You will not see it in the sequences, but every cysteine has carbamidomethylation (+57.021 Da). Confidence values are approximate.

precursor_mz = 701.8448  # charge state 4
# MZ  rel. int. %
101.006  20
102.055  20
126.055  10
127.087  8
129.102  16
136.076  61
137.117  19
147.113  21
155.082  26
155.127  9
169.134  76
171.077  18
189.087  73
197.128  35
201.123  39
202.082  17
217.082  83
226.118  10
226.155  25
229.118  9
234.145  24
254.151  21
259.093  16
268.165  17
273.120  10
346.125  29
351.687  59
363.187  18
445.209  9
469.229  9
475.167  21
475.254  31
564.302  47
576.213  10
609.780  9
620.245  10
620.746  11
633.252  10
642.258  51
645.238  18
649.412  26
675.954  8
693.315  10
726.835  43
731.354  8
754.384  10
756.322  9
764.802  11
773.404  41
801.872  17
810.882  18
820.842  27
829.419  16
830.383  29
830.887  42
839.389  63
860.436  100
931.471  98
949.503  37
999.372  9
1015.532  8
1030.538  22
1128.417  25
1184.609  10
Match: SEEETSPLVTHQNPAGPVASAPELESK
Estimated confidence: 99%
Alternatives: nothing close
Modified residues: none | Elemental formula: C119H190N32O46 | Precursor mass error: -0.4 ppm | Backbone bonds with an ion: 15 of 26 | Observed mass: 2803.350 Da
Explained peaks: 102.055: imm E | 127.087: int(GP-CO) | 129.102: y1-H2O | 147.113: y1 | 155.082: int(GP) | 169.134: int(PV-CO) | 189.087: a2 | 197.128: int(PV) | 201.123: int(VT) | 217.082: b2 | 226.118: int(PAG) | 234.145: y2 | 254.151: int(GPV) | 259.093: int(EE) | 268.165: int(PVA) | 346.125: b3 | 351.687: y6 2+ | 363.187: y3 | 469.229: int(PELE) | 475.167: b4 | 564.302: y11 2+ | 576.213: b5 | 645.238: b6-H2O | 726.835: b13 2+ | 773.404: y7 | 801.872: b15-H2O 2+ | 810.882: b15 2+ | 830.383: b16-H2O 2+ | 830.887: b16-H2O 2+ iso1 | 839.389: b16 2+ | 860.436: y8 | 931.471: y9 | 1030.538: y10 | 1184.609: y12

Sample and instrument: The sample material stems from Homo sapiens. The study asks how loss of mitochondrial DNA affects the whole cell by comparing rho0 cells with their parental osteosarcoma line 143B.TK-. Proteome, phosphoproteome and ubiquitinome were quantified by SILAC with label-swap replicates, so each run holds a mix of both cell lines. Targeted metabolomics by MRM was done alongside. The sample: material: cells; strain: 143B.TK- and its rho0 derivative (mixed); method: SILAC labelling, Q Exactive; silac mix: rho0 cells versus parental 143B.TK- cells. Protease used: trypsin. Fragmentation was done with HCD.